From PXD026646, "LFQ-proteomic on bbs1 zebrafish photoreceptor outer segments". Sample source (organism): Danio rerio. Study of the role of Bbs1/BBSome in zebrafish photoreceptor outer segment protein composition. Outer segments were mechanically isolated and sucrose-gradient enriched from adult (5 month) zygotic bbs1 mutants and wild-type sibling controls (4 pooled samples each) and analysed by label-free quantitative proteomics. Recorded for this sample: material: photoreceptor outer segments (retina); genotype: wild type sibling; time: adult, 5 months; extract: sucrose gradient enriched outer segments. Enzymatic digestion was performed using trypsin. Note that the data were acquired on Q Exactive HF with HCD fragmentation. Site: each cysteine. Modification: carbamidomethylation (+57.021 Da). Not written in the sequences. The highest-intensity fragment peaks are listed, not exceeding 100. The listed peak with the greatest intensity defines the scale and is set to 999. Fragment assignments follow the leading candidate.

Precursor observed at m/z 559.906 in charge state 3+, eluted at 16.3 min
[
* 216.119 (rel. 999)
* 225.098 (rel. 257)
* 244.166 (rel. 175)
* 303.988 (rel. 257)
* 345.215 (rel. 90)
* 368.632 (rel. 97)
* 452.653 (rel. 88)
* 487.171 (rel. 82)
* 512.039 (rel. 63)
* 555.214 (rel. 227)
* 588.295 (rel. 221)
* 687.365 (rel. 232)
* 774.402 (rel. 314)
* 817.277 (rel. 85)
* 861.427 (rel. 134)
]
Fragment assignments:
  225.098 b2
  244.166 y2
  345.215 y3
  452.653 b8^2+
  487.171 b9-18^2+
  555.214 b5
  588.295 y5
  687.365 y6
  774.402 y7
  817.277 b7
  861.427 y8
Interpretation: SHTDNM(ox)DSSVDQTPK (confidence 99%)
Mods: oxidation on M6
Formula: C65H104N20O30S
Calculated mass: 1676.6948 Da
Share of listed intensity explained: 57%
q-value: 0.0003
From protein: Protein NDRG1a isoform X1 (ndrg1a, A0AC58HZ95)
Protein's organism: Danio rerio
Order not shown by the fragments: S1-H2, T3-N5, M6-D7, D11-Q12, P14-K15